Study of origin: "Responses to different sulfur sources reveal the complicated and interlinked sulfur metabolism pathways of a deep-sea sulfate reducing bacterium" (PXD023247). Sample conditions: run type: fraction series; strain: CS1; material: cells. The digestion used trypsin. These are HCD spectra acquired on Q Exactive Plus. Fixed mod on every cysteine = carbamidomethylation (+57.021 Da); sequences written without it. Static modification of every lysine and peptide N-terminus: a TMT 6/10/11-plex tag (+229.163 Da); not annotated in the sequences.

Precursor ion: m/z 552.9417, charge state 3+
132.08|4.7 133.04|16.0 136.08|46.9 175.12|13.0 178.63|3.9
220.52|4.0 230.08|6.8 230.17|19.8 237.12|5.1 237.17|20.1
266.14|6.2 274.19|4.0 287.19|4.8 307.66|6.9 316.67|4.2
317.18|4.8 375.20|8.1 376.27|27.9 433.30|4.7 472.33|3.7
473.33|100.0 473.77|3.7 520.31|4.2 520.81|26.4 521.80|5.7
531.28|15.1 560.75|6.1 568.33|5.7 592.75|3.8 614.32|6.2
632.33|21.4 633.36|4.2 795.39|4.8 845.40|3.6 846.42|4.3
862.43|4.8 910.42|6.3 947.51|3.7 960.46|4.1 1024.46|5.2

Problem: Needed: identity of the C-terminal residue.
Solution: K = lysine.

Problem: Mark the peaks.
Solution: 376.27 (y1+); 473.33 (y2+); 237.17 (y2++); 633.36 (y3+); 317.18 (y3++); 862.43 (y5+); 287.19 (b1+); 531.28 (b3+); 632.33 (b4+); 795.39 (b5+); 910.42 (b6+); 1024.46 (b7+); 845.40 (y5-NH3+); 568.33 (b4-CH4SO+); 614.32 (b4-H2O+); 846.42 (b6-CH4SO+); 960.46 (b7-CH4SO+); 230.08 (N(+0.98)N internal); 133.04 (C(cam) immonium); 136.08 (Y immonium); 230.17 (tag ion)

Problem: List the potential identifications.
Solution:
1. GPM(+15.99)TYN(+0.98)NCPK 0.90
2. GPM(+15.99)TYNN(+0.98)CPK 0.10

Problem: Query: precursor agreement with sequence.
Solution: theoretical_mz=552.9424; error=-1.2 ppm.

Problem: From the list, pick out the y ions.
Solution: y1, y2, y3 and y5.

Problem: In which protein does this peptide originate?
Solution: cytochrome-c3 hydrogenase (DQK91_07030, A0A6P1ZIM3), residues 271 to 280.

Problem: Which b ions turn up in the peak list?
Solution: b1, b3, b4, b5, b6 and b7.